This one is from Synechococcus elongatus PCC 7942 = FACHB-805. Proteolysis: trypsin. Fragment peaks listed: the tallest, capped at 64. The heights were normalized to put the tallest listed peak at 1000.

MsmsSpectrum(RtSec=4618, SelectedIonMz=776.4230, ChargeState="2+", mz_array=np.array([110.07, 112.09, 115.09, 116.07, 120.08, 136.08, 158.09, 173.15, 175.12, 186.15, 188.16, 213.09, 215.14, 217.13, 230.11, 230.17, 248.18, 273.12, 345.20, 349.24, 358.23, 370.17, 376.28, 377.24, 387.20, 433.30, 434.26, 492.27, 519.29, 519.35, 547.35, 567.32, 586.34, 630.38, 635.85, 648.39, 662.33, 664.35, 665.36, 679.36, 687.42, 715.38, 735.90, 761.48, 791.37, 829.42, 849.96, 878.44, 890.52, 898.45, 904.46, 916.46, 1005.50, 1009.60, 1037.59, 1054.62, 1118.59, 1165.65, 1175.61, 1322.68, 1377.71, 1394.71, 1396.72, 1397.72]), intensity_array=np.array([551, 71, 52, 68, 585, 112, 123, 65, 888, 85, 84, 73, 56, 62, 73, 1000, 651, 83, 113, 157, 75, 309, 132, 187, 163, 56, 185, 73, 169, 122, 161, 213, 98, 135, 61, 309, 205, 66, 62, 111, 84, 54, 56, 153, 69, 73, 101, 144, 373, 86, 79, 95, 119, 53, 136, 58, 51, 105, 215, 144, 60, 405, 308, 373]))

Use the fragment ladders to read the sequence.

Since the precursor at m/z 776.4230 has charge 2+, its neutral mass is 1550.831 Da.

y ions, from the C-terminus, starting at water plus a proton (19.018):
y1 175.12: +156.10 = R
y3 387.20: +212.08 = a gap, perhaps D + P
y5 662.33: +275.13 = a gap, perhaps F + Q
y6 791.37: +129.04 = E
y7 904.46: +113.09 = L/I
y8 1005.50: +101.04 = T
y9 1118.59: +113.09 = L/I
y10 1175.61: +57.02 = G
Last y ion to whole peptide (MH+): 376.23 = F with the terminal +229.16

Here is the b series, read from the N-terminus and starting from a proton (1.007):
b1 377.24: +376.23 = F with the terminal +229.16
b2 434.26: +57.02 = G
b3 547.35: +113.09 = L/I
b4 648.39: +101.04 = T
b5 761.48: +113.09 = L/I
b6 890.52: +129.04 = E
b7 1037.59: +147.07 = F
b8 1165.65: +128.06 = Q
Delta mass, final b ion to full peptide (MH+ minus water): 368.18 = a gap (residues unknown)

So far the sequence reads [TMT6plex]-FGLTLEFQ(212.08 Da)R, with masses in place of the unread parts. Read L as L or I.

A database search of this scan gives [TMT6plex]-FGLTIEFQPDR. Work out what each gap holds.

Gap 212.08 -> PD (212.080)
The whole peptide comes to 1550.830 Da, against 1550.831 measured.

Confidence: 99%
Marked peaks:
imm. R-NH3: 112.09
imm. F: 120.08
y1-NH3: 158.09
y1: 175.12
internal PD: 213.09
internal LT: 215.14
whole tag: 230.17
y2-NH3: 273.12
a1: 349.24
y3-NH3: 370.17
b1: 377.24
y3: 387.20
b2: 434.26
a3: 519.35
b3: 547.35
b4-H2O: 630.38
b4: 648.39
y5: 662.33
b5: 761.48
y6: 791.37
b6: 890.52
y7: 904.46
y8: 1005.50
a7: 1009.60
b7: 1037.59
y9: 1118.59
b8: 1165.65
y10: 1175.61